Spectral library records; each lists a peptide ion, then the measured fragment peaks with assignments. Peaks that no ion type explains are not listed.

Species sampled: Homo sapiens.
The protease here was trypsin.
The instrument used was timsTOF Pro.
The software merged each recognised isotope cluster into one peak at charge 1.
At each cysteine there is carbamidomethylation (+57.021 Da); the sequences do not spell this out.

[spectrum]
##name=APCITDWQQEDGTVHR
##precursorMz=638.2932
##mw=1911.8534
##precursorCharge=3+
mass | Intensity | Ion
--- | --- | ---
256.653 | 13 | y4^2+
258.106 | 9 | internal-QE
285.158 | 13 | y5^2+
411.246 | 19 | y3
462.220 | 13 | y8-H2O^2+
526.744 | 10 | y9-NH3^2+
535.249 | 15 | y9^2+
640.277 | 11 | b6-H2O
658.285 | 67 | b6
684.338 | 50 | y6
792.875 | 27 | y13^2+
795.373 | 13 | y7-H2O
813.388 | 40 | y7
816.376 | 16 | a7
844.374 | 15 | b7
923.432 | 7 | y8-H2O
941.447 | 46 | y8
972.434 | 24 | b8
1052.478 | 32 | y9-NH3
1069.495 | 25 | y9
1744.780 | 37 | y14
1841.816 | 33 | y15
1912.863 | 100 | p
Posterior probability: 99%